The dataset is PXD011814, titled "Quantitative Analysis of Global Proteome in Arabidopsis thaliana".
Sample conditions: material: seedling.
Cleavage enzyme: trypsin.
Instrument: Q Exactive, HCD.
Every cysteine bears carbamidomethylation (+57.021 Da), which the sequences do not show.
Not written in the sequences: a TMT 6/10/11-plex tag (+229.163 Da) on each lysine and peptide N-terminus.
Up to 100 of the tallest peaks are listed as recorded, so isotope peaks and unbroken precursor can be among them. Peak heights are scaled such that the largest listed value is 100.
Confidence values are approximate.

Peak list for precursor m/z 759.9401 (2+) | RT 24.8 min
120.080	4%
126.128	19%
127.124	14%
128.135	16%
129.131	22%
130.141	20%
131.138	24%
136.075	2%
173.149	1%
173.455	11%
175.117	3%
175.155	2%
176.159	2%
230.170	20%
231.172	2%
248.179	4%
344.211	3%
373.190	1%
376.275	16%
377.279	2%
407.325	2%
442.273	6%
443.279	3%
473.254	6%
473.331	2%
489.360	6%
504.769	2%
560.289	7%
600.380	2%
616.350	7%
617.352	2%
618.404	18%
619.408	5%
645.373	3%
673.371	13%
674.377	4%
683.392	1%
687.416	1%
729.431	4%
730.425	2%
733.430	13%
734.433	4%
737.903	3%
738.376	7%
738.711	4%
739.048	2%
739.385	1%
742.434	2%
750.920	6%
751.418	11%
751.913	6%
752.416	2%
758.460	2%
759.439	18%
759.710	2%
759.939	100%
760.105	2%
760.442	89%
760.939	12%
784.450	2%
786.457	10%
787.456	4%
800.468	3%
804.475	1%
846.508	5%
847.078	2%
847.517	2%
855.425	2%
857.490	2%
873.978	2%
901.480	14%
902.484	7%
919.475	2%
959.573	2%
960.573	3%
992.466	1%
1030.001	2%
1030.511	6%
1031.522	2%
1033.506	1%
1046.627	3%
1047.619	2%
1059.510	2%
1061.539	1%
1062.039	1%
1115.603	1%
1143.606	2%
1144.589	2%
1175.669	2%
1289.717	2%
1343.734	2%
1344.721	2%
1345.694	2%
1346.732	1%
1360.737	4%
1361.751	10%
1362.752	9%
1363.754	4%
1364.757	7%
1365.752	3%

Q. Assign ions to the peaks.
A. 376.275: y1 +K, 489.360: y2 +L, 618.404: y3 +E, 733.430: y4 +N[Deamidated], 846.508: y5 +I, 1046.627: y7 +SL, 1175.669: y8 +E, 344.211: b1 +N, 473.254: b2 +E, 560.289: b3 +S, 673.371: b4 +L, 786.457: b5 +I, 901.480: b6 +N[Deamidated], 1030.511: b7 +E, 1143.606: b8 +L, 645.373: a4, 758.460: a5, 751.418: precursor-NH3^2+, 759.939: precursor^2+, 230.170: whole tag, 126.128: tag reporter, 127.124: tag reporter, 128.135: tag reporter, 129.131: tag reporter, 130.141: tag reporter, 131.138: tag reporter, 231.172: whole tag iso1, 377.279: y1 iso1, 619.408: y3 iso1, 674.377: b4 iso1, 734.433: y4 iso1, 751.913: precursor-NH3^2+ iso1, 752.416: precursor-NH3^2+ iso2, 760.442: precursor^2+ iso1, 760.939: precursor^2+ iso2, 787.456: b5 iso1, 847.517: y5 iso1, 902.484: b6 iso1, 1031.522: b7 iso1

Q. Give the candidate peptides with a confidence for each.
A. NESLIN[Deamidated]ELK, 99%

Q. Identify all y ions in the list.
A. y1, y2, y3, y4, y5, y7 and y8.

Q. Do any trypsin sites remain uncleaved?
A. Count: 0.